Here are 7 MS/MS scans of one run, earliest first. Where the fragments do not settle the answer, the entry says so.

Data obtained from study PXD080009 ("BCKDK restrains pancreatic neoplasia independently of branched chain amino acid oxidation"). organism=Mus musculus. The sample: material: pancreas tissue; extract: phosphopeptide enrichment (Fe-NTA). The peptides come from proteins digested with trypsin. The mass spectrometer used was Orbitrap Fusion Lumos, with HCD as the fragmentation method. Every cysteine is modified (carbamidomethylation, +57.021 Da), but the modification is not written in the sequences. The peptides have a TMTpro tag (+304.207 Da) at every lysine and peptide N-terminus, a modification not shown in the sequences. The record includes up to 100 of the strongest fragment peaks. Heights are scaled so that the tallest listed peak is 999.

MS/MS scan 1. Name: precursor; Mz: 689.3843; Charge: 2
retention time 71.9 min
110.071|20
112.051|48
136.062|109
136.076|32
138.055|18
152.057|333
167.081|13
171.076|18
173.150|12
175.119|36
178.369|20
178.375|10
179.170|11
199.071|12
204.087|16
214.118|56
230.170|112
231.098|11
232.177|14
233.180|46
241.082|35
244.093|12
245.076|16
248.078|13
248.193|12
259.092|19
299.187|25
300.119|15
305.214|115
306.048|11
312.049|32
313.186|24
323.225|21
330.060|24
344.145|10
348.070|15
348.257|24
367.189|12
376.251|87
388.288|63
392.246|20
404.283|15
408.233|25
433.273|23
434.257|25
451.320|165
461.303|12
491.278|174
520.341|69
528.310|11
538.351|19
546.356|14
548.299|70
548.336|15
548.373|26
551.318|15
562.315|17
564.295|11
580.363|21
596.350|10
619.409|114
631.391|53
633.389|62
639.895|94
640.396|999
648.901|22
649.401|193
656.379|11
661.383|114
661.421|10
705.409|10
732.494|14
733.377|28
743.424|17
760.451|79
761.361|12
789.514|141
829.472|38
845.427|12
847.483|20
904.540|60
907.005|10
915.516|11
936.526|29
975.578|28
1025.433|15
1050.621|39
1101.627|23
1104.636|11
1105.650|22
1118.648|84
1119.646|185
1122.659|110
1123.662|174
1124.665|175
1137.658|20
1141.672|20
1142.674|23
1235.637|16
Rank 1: ADGIVS(ph)K (99%)
Modified residues: phosphorylation on S6 | Theoretical neutral mass: 1376.7562 Da
Fragment assignments:
305.214 → whole tag
348.257 → a(1)
376.251 → b(1)
451.320 → y(1)
491.278 → b(2)
520.341 → y(2)-H3PO4
548.299 → b(3)
619.409 → y(3)-H3PO4
633.389 → a(4)
640.396 → precursor-H3PO4++
661.383 → b(4)
732.494 → y(4)-H3PO4
760.451 → b(5)
789.514 → y(5)-H3PO4
829.472 → b(6)-H3PO4
904.540 → y(6)-H3PO4

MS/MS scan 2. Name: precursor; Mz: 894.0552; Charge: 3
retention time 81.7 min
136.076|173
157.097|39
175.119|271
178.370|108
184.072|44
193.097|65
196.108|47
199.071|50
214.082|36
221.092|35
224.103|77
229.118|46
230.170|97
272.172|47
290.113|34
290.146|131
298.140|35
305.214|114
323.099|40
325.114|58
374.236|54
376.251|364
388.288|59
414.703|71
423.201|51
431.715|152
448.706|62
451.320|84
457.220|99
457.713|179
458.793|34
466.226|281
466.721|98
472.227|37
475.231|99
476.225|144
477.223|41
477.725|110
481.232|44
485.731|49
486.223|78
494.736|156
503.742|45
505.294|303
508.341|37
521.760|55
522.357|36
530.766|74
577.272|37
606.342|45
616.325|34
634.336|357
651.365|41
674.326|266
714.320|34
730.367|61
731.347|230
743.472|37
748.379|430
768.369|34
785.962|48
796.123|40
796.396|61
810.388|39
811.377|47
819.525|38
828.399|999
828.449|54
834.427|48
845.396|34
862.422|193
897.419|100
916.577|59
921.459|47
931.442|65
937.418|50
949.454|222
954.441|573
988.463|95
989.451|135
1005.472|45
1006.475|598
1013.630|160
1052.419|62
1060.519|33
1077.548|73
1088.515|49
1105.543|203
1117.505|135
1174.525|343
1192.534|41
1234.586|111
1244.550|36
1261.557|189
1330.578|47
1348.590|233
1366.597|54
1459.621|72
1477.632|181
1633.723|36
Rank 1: AEENNSGVESSGYGS(ph)PGPTWDR (99%)
Modified residues: phosphorylation on S15 | Theoretical neutral mass: 2679.1411 Da
Fragment assignments:
136.076 → Y immonium
157.097 → internal GV
175.119 → y(1)
193.097 → internal GY-CO
221.092 → internal GY
229.118 → internal VE
290.146 → y(2)
305.214 → whole tag
376.251 → b(1)
414.703 → y(7)++
476.225 → y(3)
477.725 → y(9)-H3PO4++
505.294 → b(2)
577.272 → y(4)
606.342 → a(3)
616.325 → b(3)-H2O
634.336 → b(3)
674.326 → y(5)
714.320 → y(6)-NH3
730.367 → b(4)-H2O
731.347 → y(6)
748.379 → b(4)
810.388 → y(7)-H2O
811.377 → y(7)-NH3
828.399 → y(7)
834.427 → a(5)
845.396 → b(5)-NH3
862.422 → b(5)
897.419 → y(8)-H3PO4
921.459 → a(6)
931.442 → b(6)-H2O
949.454 → b(6)
954.441 → y(9)-H3PO4
988.463 → b(7)-H2O
989.451 → b(7)-NH3
1006.475 → b(7)
1052.419 → y(9)
1077.548 → a(8)
1088.515 → b(8)-NH3
1105.543 → b(8)
1117.505 → y(10)-H3PO4
1174.525 → y(11)-H3PO4
1234.586 → b(9)
1261.557 → y(12)-H3PO4
1348.590 → y(13)-H3PO4
1477.632 → y(14)-H3PO4
1633.723 → y(16)-H3PO4

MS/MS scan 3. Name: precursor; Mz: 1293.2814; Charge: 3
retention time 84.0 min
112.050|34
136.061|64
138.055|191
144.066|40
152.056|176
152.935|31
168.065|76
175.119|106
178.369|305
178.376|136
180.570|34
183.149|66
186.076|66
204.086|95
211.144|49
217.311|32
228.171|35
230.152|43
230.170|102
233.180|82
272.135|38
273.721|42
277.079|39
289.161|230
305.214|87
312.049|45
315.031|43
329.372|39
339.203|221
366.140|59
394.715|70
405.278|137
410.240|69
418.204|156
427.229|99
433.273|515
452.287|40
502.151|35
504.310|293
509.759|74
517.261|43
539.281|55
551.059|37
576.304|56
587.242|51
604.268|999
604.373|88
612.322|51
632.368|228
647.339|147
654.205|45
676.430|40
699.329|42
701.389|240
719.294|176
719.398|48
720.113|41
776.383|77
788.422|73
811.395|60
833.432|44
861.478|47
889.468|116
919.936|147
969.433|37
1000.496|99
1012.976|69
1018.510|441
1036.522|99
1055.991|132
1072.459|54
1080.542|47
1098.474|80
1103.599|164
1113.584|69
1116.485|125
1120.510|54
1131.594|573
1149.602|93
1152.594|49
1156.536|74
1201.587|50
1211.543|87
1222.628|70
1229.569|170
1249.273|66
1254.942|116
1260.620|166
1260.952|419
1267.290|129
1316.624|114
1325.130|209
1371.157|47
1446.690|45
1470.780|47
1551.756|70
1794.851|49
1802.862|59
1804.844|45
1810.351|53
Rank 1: QAQSS(ph)TEIPLQAESGQGTEEEAAKDGEENR (80%) / QAQS(ph)STEIPLQAESGQGTEEEAAKDGEENR (15%)
Positional isomers that this scan does not fully resolve.
Fragment assignments (best match):
175.119 → y(1)
183.149 → internal IP-CO
211.144 → internal IP
272.135 → y(2)-NH3
289.161 → y(2)
305.214 → whole tag
339.203 → internal PLQ
405.278 → a(1)
410.240 → internal PLQA
418.204 → y(3)
433.273 → b(1)
452.287 → internal IPLQ
504.310 → b(2)
539.281 → internal PLQAE
576.304 → y(7)++
587.242 → y(5)-NH3
604.268 → y(5)
604.373 → a(3)
632.368 → b(3)
647.339 → y(9)++
701.389 → b(4)-H2O
719.294 → y(6)
719.398 → b(4)
776.383 → y(11)++
788.422 → b(5)-H3PO4
889.468 → b(6)-H3PO4
919.936 → y(14)++
969.433 → b(6)-H2O
1018.510 → b(7)-H3PO4
1055.991 → y(17)++
1098.474 → b(7)-H2O
1116.485 → b(7)
1120.510 → y(18)++
1131.594 → b(8)-H3PO4
1222.628 → y(8)
1229.569 → b(8)
1260.620 → precursor-H3PO4+++
1260.952 → precursor-H3PO4+++ M+1
1316.624 → y(22)-NH3++
1325.130 → y(22)++
1551.756 → y(11)

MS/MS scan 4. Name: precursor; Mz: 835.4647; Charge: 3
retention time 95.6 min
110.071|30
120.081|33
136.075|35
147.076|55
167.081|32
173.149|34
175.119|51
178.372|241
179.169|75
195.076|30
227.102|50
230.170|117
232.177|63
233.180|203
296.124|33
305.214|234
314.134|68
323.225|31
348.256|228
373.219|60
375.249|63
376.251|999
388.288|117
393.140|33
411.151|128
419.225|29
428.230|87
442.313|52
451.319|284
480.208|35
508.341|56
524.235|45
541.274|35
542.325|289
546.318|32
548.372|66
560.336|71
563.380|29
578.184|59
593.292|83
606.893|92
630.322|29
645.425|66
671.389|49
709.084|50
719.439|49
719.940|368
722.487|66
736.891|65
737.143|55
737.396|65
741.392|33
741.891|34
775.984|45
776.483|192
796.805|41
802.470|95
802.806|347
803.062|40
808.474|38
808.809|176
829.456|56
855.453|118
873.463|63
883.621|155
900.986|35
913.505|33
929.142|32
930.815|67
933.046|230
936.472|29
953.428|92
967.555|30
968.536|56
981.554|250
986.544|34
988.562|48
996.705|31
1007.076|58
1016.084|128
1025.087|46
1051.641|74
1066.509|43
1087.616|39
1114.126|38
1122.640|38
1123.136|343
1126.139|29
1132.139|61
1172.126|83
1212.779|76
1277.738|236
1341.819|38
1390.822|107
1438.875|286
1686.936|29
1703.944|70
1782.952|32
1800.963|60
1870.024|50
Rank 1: APS(ph)PTDLPESEIKK (90%) / APSPT(ph)DLPESEIKK (10%)
Positional isomers that this scan does not fully resolve.
Modified residues: phosphorylation on S3 | Theoretical neutral mass: 2503.3757 Da
Fragment assignments (best match):
227.102 → internal PE
296.124 → internal PTD-H2O
305.214 → whole tag
314.134 → internal PTD
348.256 → a(1)
376.251 → b(1)
442.313 → y(2)++
451.319 → y(1)
542.325 → b(3)-H3PO4
563.380 → y(4)++
578.184 → internal PS(ph)PTD
606.893 → y(5)++
719.940 → y(7)++
776.483 → y(8)++
802.806 → precursor-H3PO4+++
829.456 → precursor-H2O+++
855.453 → b(6)-H3PO4
883.621 → y(2)
933.046 → y(11)++
953.428 → b(6)
967.555 → y(12)-H3PO4++
968.536 → b(7)-H3PO4
988.562 → internal PESEIK
996.705 → y(3)
1016.084 → y(13)-H3PO4++
1066.509 → b(7)
1212.779 → y(5)
1341.819 → y(6)
1438.875 → y(7)

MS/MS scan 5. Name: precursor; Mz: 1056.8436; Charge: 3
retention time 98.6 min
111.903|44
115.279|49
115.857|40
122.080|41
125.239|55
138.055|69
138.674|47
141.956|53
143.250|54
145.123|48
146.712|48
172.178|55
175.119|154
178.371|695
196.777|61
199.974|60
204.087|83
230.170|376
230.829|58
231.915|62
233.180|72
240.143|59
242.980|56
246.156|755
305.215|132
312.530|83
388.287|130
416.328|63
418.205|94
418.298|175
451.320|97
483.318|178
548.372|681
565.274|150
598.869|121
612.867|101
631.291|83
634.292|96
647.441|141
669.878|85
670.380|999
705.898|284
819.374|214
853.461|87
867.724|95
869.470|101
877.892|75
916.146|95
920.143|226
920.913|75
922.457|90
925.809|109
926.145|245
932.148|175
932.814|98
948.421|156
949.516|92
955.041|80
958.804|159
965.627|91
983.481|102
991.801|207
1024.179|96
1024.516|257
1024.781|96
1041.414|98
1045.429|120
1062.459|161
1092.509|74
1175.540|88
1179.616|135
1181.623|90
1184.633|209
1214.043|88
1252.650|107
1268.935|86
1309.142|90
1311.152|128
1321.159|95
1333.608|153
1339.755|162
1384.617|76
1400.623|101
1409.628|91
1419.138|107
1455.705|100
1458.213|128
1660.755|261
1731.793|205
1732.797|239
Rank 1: IKDCVDAPTEGTLNENAS(ph)FGDAR (99%)
Modified residues: phosphorylation on S18 | Theoretical neutral mass: 3167.5092 Da
Fragment assignments:
175.119 → y(1)
246.156 → y(2)
305.215 → whole tag
418.205 → y(4)
418.298 → b(1)
483.318 → b(3)++
565.274 → y(5)
612.867 → b(5)++
634.292 → y(6)-H3PO4
670.380 → b(6)++
705.898 → b(7)++
819.374 → y(8)-H3PO4
869.470 → b(10)++
948.421 → y(9)-H3PO4
965.627 → b(3)
1024.179 → precursor-H3PO4+++
1024.516 → precursor-H3PO4+++ M+1
1062.459 → y(10)-H3PO4
1175.540 → y(11)-H3PO4
1333.608 → y(13)-H3PO4
1339.755 → b(6)
1660.755 → y(16)-H3PO4
1731.793 → y(17)-H3PO4
1732.797 → y(17)-H3PO4 M+1

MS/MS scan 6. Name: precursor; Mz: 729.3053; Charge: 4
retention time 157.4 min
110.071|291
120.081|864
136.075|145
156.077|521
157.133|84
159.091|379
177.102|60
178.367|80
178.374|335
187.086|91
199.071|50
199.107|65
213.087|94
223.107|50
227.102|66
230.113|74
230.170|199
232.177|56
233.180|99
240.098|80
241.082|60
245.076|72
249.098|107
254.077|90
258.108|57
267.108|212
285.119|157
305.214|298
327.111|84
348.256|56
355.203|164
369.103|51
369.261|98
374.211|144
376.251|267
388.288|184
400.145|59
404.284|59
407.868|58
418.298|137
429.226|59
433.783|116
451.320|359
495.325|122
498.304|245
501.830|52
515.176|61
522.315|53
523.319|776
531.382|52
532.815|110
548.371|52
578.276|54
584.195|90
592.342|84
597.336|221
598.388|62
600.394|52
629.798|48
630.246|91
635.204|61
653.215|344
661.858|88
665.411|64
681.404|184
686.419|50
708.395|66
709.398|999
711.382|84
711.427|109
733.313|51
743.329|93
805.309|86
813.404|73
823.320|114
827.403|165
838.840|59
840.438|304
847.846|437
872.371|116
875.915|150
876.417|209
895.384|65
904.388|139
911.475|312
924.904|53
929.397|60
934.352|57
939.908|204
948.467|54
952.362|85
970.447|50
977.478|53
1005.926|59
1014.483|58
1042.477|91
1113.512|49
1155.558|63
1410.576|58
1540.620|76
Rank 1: AFWMAIGGDRDEIEGLS(ph)S(ph)DDEH (99%)
Modified residues: phosphorylation on S17 and phosphorylation on S18 | Theoretical neutral mass: 2913.1890 Da
Fragment assignments:
110.071 → H immonium
120.081 → F immonium
156.077 → y(1)
159.091 → W immonium
245.076 → internal DE
267.108 → y(2)-H2O
285.119 → y(2)
305.214 → whole tag
348.256 → a(1)
376.251 → b(1)
400.145 → y(3)
495.325 → a(2)
515.176 → y(4)
523.319 → b(2)
584.195 → y(5)-H3PO4
681.404 → a(3)
709.398 → b(3)
827.403 → b(12)++
840.438 → b(4)
911.475 → b(5)
948.467 → b(14)++

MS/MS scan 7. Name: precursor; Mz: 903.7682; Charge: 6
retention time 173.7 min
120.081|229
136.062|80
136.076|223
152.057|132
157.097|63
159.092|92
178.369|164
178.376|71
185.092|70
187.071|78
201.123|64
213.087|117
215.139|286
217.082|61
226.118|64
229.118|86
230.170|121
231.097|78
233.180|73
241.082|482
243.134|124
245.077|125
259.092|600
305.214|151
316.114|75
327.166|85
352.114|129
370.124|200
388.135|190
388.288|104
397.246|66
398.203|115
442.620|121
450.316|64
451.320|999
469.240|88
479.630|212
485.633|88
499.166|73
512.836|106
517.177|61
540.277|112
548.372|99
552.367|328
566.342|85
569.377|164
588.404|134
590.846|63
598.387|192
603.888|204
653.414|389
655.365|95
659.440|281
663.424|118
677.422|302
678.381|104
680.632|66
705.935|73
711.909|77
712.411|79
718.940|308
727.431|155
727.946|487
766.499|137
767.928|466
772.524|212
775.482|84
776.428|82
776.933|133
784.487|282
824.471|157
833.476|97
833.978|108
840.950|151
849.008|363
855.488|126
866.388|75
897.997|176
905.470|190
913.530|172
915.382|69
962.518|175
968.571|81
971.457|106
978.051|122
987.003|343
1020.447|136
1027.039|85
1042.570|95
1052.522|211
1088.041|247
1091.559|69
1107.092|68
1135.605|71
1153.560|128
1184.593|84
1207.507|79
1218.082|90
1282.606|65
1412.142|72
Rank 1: KISSLS(ph)FTLEEEEEGVEEEEEMAMYEEELEREEITTK (95%)
Modified residues: phosphorylation on S6 | Theoretical neutral mass: 5416.5700 Da
Fragment assignments:
120.081 → F immonium
136.076 → Y immonium
157.097 → internal GV
187.071 → internal EG
201.123 → internal IS
215.139 → internal TL
229.118 → internal VE
231.097 → internal EE-CO
241.082 → internal EE-H2O
243.134 → internal LE
259.092 → internal EE
305.214 → whole tag
316.114 → internal EEG
370.124 → internal EEE-H2O
388.135 → internal EEE
451.320 → y(1)
512.836 → b(4)++
517.177 → internal EEEE
552.367 → y(2)
569.377 → b(5)++
590.846 → y(7)++
603.888 → b(6)-H3PO4++
653.414 → y(3)
655.365 → y(8)++
677.422 → b(7)-H3PO4++
711.909 → y(9)++
712.411 → y(9)++ M+1
727.946 → b(8)-H3PO4++
766.499 → y(4)
767.928 → b(8)-H2O++
776.428 → y(10)++
776.933 → b(8)++
784.487 → b(9)-H3PO4++
824.471 → b(9)-H2O++
833.476 → b(9)++
833.978 → b(9)++ M+1
840.950 → y(11)++
849.008 → b(10)-H3PO4++
897.997 → b(10)++
905.470 → y(12)++
913.530 → b(11)-H3PO4++
962.518 → b(11)++
978.051 → b(12)-H3PO4++
987.003 → y(13)++
1027.039 → b(12)++
1042.570 → b(13)-H3PO4++
1052.522 → y(14)++
1088.041 → y(15)++
1091.559 → b(13)++
1107.092 → b(14)-H3PO4++
1135.605 → b(15)-H3PO4++
1153.560 → y(16)++
1184.593 → b(15)++
1218.082 → y(17)++
1282.606 → y(18)++